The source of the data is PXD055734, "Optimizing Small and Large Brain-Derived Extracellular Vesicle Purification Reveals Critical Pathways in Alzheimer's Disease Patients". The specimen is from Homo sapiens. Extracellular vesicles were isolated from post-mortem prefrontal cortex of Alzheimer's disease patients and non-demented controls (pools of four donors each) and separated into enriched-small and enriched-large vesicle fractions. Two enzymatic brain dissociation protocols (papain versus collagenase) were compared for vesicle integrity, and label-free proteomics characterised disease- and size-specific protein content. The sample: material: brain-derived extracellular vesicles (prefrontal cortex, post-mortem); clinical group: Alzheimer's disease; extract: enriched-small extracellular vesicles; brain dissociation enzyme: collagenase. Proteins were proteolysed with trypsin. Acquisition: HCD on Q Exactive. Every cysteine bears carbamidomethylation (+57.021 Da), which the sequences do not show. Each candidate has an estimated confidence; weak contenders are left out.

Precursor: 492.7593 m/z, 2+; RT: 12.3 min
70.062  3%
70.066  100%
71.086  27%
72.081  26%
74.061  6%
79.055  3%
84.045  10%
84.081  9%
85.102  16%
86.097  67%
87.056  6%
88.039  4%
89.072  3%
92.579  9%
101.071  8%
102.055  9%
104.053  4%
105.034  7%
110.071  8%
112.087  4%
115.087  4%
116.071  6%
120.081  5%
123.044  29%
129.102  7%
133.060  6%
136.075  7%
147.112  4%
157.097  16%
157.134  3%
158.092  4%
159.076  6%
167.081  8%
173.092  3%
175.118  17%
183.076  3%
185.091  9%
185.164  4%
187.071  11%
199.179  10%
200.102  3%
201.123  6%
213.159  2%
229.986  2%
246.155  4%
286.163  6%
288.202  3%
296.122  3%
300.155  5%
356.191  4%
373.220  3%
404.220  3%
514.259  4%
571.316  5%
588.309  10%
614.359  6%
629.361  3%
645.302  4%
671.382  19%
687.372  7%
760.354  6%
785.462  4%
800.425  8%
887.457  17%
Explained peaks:
- 175.118: y1
- 404.220: y3
- 614.359: y5
- 671.382: y6
- 800.425: y7
- 887.457: y8
- 185.091: b2
- 158.092: y1-NH3
- 167.081: b2-H2O
- 296.122: b3-H2O
- 157.097: a2
- 159.076: EG-CO internal
- 187.071: EG internal
- 70.066: Imm-P
- 74.061: Imm-T
- 84.045: Imm-E-H2O
- 86.097: Imm-L/I
- 101.071: Imm-Q
- 102.055: Imm-E
- 112.087: Imm-R-NH3
ID: PSEGPLQTR
Certainty: confident, 99%
Modifications: none; Error: +0.4 ppm; Intensity explained: 53%; Backbone bonds with an ion: 6 of 8; Protein match: Clathrin heavy chain 1 (CLTC, Q00610); Organism: Homo sapiens; Precursor neutral mass: 983.504 Da